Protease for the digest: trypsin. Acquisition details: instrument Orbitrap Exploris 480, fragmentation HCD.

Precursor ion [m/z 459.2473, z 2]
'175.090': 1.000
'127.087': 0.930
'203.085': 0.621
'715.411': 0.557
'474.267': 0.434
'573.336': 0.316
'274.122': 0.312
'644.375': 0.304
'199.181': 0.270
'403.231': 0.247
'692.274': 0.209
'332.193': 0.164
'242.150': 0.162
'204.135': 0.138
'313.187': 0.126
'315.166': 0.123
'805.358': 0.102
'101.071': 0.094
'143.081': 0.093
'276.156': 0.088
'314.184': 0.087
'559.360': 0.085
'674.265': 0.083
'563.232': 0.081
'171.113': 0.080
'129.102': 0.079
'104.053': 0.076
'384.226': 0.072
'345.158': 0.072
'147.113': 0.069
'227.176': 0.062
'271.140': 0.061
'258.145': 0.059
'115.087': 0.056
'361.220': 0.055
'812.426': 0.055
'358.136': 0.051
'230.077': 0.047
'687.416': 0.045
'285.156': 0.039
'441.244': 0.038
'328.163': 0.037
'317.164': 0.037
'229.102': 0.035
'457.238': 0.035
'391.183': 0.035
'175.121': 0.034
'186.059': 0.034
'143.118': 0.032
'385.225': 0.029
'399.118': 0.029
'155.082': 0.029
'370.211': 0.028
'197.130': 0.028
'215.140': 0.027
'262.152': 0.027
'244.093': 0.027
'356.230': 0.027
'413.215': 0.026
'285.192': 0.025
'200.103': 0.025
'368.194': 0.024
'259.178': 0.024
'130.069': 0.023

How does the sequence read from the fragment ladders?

The precursor sits at m/z 459.2473 with charge 2+, so the neutral mass is 916.480 Da.

Reading from the C-terminal end, the y series starts at water plus a proton (19.018):
y1 147.113: +128.095 = K
y2 204.135: +57.022 = G
y3 332.193: +128.058 = Q
y4 403.231: +71.038 = A
y5 474.267: +71.036 = A
y6 573.336: +99.069 = V
y7 644.375: +71.039 = A
y8 715.411: +71.036 = A
MH+ - last y ion: 202.08 = a gap (could be A + M, or D + S, or T + T, in either order)

b ions: N-terminus first, starting mass one proton (1.007):
b2 203.085: +202.078 = a gap (could be A + M, or D + S, or T + T, in either order)
b3 274.122: +71.037 = A
b4 345.158: +71.036 = A

Sequence with mass gaps: <202.078>AAVAAQGK.

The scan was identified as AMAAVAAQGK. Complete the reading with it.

The gap of 202.078 is AM, calculated 202.078.
Its calculated mass is 916.480 Da, and the precursor gives 916.480.

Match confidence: 99%
Ions assigned:
* 175.090 = a2
* 203.085 = b2
* 715.411 = y8
* 474.267 = y5
* 573.336 = y6
* 274.122 = b3
* 644.375 = y7
* 403.231 = y4
* 332.193 = y3
* 242.150 = internal-AAV
* 204.135 = y2
* 313.187 = internal-AAVA
* 315.166 = y3-NH3
* 101.071 = Imm-Q
* 143.081 = internal-AA
* 314.184 = y3-H2O
* 171.113 = internal-AV
* 129.102 = y1-H2O
* 104.053 = Imm-M
* 345.158 = b4
* 147.113 = y1
* 271.140 = internal-AAQ
* 115.087 = internal-AA-CO
* 328.163 = internal-AAQG
* 317.164 = a4
* 457.238 = y5-NH3
* 143.118 = internal-AV-CO
* 370.211 = internal-VAAQ
* 200.103 = internal-AQ
Likely co-fragmented peptide: NDQVVVSR (2+, m/z 458.75): y1 175.121, b2 230.077, y2 262.152, b3 358.136, y3 361.220, y5 559.360, y6 687.416